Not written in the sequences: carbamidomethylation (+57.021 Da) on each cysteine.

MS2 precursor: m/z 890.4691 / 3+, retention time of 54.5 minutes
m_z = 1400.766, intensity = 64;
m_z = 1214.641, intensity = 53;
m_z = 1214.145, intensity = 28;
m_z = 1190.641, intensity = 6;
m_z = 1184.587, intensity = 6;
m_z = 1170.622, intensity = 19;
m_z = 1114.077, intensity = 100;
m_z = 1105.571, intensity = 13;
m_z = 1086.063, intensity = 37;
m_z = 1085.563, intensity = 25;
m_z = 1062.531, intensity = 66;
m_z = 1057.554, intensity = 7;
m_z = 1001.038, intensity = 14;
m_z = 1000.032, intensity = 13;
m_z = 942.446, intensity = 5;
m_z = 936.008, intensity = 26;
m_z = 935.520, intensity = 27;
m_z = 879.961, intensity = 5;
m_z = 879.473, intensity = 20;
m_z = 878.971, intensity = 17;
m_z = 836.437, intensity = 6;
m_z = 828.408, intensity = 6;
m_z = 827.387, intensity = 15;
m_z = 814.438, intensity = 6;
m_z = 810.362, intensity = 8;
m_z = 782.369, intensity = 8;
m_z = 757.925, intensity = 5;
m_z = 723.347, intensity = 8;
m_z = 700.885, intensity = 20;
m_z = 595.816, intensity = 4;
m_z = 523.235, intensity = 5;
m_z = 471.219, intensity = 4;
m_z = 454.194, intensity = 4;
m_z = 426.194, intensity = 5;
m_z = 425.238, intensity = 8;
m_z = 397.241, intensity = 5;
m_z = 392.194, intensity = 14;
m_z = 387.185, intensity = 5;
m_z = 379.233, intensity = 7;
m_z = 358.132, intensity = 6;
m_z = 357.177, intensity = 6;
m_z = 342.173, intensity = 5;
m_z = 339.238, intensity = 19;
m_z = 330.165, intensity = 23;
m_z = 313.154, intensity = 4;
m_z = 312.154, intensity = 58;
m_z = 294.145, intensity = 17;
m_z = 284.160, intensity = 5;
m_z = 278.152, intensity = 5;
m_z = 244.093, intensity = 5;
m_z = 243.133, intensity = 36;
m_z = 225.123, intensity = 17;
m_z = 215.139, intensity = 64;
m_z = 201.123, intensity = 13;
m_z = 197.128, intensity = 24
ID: ELSLGGNEIENLPLKPELSLMNMK
Match confidence: 0.99
Theoretical neutral mass: 2668.3816 Da
Precursor error: +1.5 ppm
Matched intensity: 82%
Source protein: Chaoptin (NEZAVI_LOCUS12433, A0A9P0HLM2)
Position in protein: 166-189
Measured neutral mass: 2668.385 Da
Order not shown by the fragments: E1-L2, G6-N7, N11-L12, P13-L14, P16-E17, S19-L20, M23-K24
Peak labels:
1114.08: y20++
1062.53: y9
1400.77: y12
215.14: a2
312.15: b3-H2O
1214.64: y22++ isotope
1086.06: y19++ isotope
243.13: b2
1214.15: y22++
935.52: y16++
1085.56: y19++
330.17: b3
879.47: y15++ isotope
700.89: y12++
339.24: PLK internal
1170.62: y21++
878.97: y15++
225.12: b2-H2O
392.19: y3
1000.03: y17++
201.12: LS internal
1105.57: y20-NH3++
782.37: b8-H2O
425.24: b4-H2O
723.35: y6
358.13: GGNE internal
836.44: y7
357.18: NEI internal
1190.64: y10
814.44: y14++
278.15: y2
244.09: NE internal
523.24: y4
595.82: y10++

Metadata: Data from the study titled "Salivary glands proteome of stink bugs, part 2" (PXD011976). Source species: Nezara viridula. Salivary glands from four mature females dissected, crushed and sonicated in extraction buffer; reduced, alkylated, cleaned up with a 2D Clean-Up Kit, digested in solution with trypsin; LC-MS/MS on Q Exactive Plus, positive ion mode. Conditions of this sample: material: salivary glands; sex and stage: mature female; extract: soluble protein extract, trypsin digest. Enzyme used for proteolysis: trypsin. The measurements were made on Q Exactive Plus.